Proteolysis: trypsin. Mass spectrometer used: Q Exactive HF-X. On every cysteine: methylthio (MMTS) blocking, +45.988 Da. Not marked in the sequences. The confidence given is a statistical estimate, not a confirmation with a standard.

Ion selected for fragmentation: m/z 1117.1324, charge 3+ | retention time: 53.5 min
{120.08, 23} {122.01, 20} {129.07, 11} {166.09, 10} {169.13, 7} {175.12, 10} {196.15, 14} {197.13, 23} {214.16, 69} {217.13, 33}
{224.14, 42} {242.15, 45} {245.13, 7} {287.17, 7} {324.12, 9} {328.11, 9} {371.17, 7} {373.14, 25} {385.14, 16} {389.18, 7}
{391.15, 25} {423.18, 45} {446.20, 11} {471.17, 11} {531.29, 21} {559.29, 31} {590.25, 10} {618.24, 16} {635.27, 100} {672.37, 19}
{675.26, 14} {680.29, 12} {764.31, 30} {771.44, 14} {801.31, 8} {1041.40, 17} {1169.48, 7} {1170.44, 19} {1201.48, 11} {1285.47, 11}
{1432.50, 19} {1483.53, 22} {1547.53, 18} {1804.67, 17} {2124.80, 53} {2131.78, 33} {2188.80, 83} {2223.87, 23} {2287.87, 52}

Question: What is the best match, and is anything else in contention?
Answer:
* QICPFGSGIIVGPDDSAVDM(+15.99)DECKEPDVCR 99%

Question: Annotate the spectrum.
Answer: 120.08 (F immonium), 175.12 (y1), 214.16 (a2), 217.13 (int PF-CO), 224.14 (b2-H2O), 242.15 (b2), 245.13 (int PF), 324.12 (y2), 328.11 (int PDD), 373.14 (b3-H2O), 385.14 (int GPDD), 389.18 (int PFGS), 391.15 (b3), 423.18 (y3), 446.20 (int PFGSG), 471.17 (b4-NH3), 559.29 (int PFGSGI), 618.24 (b5-NH3), 635.27 (b5), 675.26 (b6-NH3), 764.31 (y6), 1041.40 (y8), 1170.44 (y9), 1285.47 (y10), 1432.50 (y11), 1483.53 (y12-CH4SO), 1547.53 (y12), 1804.67 (y15), 2124.80 (y19-CH4SO), 2131.78 (y18), 2188.80 (y19), 2223.87 (y20-CH4SO), 2287.87 (y20)

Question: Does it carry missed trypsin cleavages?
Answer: Cleavage did not occur after K24; the total is 1.

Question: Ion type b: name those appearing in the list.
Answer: b2, b3 and b5.

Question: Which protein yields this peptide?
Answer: Fibrillin-1 (Fbn1, Q61554), residues 2111 to 2140.